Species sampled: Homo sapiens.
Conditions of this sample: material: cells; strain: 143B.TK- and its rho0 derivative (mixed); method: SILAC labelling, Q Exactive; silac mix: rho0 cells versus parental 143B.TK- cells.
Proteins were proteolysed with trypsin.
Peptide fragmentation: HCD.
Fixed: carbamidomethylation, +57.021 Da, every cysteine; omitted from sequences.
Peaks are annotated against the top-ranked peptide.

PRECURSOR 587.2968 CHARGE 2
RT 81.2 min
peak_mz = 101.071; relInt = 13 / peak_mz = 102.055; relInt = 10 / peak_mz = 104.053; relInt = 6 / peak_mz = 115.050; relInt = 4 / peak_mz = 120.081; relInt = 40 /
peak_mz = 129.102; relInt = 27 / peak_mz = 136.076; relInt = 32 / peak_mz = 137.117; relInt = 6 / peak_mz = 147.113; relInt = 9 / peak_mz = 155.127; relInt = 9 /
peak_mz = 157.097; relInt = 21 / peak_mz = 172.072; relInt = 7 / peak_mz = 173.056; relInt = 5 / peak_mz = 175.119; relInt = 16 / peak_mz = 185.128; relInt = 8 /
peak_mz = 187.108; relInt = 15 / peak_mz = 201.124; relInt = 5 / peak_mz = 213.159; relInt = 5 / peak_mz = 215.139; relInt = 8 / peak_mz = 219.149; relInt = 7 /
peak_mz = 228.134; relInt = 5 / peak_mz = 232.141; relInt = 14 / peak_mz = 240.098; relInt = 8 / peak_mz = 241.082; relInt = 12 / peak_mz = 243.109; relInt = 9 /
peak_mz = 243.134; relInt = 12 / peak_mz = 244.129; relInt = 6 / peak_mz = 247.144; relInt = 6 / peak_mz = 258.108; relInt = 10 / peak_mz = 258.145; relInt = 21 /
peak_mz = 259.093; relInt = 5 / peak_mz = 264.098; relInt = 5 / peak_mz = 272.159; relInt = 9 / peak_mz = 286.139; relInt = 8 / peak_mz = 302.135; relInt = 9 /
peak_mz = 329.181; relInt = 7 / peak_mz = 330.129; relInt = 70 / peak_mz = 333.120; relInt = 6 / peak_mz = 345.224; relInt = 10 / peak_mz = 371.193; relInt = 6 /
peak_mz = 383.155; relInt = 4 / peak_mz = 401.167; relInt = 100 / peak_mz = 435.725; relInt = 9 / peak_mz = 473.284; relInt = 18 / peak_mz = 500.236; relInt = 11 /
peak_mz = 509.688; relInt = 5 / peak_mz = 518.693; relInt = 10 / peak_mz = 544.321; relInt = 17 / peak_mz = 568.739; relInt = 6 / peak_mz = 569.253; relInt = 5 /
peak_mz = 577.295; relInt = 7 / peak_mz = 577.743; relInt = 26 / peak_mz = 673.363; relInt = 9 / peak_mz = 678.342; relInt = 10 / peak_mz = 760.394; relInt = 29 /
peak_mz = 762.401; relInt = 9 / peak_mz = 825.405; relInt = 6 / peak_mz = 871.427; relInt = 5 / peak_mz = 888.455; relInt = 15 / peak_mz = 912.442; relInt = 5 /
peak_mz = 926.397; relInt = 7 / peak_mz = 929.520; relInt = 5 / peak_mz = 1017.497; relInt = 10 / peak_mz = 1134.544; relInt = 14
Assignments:
101.071  imm Q
102.055  imm E
129.102  a1
157.097  b1
175.119  y1
232.141  y2
258.145  a2
286.139  b2
345.224  y3
435.725  y8-H2O²⁺
473.284  y4
544.321  y5
673.363  y6
760.394  y7
871.427  y8-NH3
888.455  y8
1017.497  y9
Likeliest peptide: [+43.0058]-LEQSEAQLGR
Match confidence: 99%
Monoisotopic mass: 1172.5786 Da
Backbone bonds with an ion: 9 of 9
Measured neutral mass: 1172.579 Da
Stretches of unproven order: none